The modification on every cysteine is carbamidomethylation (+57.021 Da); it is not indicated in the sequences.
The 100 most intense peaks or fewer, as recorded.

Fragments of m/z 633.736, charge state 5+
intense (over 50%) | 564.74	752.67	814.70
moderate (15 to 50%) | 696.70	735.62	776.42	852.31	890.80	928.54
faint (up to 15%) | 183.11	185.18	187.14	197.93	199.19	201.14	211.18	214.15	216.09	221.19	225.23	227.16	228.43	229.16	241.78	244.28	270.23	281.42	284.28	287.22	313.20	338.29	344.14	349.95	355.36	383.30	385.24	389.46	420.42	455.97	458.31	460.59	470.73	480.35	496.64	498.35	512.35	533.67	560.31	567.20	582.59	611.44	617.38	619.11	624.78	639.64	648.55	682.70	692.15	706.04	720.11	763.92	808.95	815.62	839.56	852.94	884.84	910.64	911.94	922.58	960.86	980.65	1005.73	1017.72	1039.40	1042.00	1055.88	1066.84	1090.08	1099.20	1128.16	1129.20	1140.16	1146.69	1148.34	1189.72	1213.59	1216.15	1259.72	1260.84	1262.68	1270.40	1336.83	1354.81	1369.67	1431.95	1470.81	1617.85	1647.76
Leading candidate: IIGVLDIDAPITDRFDDNDKEHLEAIVK
Conf.: 90%
Mods: none | Calculated mass: 3163.6401 Da | Matched intensity: 66% | Protein: Uncharacterized protein (NWMN_1612, A0A0H3K914) | Location: 120-147 | Species: Staphylococcus aureus | Measured neutral mass: 3163.644 Da | Residues whose order the peaks leave open: G3-V4, T12-D16, N18-K28
Identified fragments: 199.19 [a2+], 227.16 [b2+], 355.36 [a4+], 582.59 [y10-H2O++], 611.44 [b6+], 648.55 [y11++], 682.70 [y17+++], 706.04 [y12++], 720.11 [y18+++], 752.67 [y19+++], 776.42 [y20+++], 814.70 [y21+++], 839.56 [b8+], 852.31 [y22+++], 890.80 [y23+++], 910.64 [b9+], 928.54 [y24+++]

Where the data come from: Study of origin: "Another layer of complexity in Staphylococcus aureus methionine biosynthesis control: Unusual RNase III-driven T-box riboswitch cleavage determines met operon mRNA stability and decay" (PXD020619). Derived from Staphylococcus aureus subsp. aureus str. Newman. The study examines how a T-box riboswitch and RNase III/RNase J-mediated RNA decay control the methionine biosynthesis operon metICFE-mdh in Staphylococcus aureus. For proteomics, bacteria grown in chemically defined medium without methionine were given methionine and sampled over time, both for label-free protein quantification and for protein half-life determination by a SILAC-style heavy/light arginine and lysine medium switch. The sample: strain: Newman; material: cells; medium: chemically defined medium without methionine; treatment: methionine addition after methionine deprivation; dose: 10 mM methionine. Proteolysis: trypsin. Fragment m/z values are accurate only to about 0.5.